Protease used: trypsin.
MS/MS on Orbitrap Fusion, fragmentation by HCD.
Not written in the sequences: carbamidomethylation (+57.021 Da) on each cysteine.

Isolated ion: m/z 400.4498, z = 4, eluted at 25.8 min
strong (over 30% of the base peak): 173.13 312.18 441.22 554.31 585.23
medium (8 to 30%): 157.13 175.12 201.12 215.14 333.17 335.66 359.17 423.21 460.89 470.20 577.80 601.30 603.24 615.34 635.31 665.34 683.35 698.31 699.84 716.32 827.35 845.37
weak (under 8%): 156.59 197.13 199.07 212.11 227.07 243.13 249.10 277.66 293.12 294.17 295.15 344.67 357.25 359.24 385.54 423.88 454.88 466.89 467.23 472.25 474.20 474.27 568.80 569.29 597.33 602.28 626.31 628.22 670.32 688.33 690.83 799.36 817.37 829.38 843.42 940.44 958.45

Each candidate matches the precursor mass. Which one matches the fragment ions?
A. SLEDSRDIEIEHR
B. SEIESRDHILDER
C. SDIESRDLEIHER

A

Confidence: very strong, 99%
Fragment annotation: 175.12 is y1, 312.18 is y2, 156.59 is y2(2+), 441.22 is y3, 554.31 is y4, 277.66 is y4(2+), 683.35 is y5, 577.80 is y9(2+), 385.54 is y9(3+), 635.31 is y10(2+), 423.88 is y10(3+), 699.84 is y11(2+), 466.89 is y11(3+), 201.12 is b2, 688.33 is b6, 344.67 is b6(2+), 294.17 is y2-H2O, 295.15 is y2-NH3, 423.21 is y3-H2O, 212.11 is y3-H2O(2+), 665.34 is y5-H2O, 333.17 is y5-H2O(2+), 568.80 is y9-H2O(2+), 569.29 is y9-NH3(2+), 626.31 is y10-H2O(2+), 690.83 is y11-H2O(2+), 670.32 is b6-H2O, 335.66 is b6-H2O(2+), 173.13 is a2, 215.14 is LE-CO internal, 243.13 is LE internal, 359.17 is DSR internal, 472.25 is SRDI internal, 474.20 is DSRD internal, 467.23 is y11(3+)+i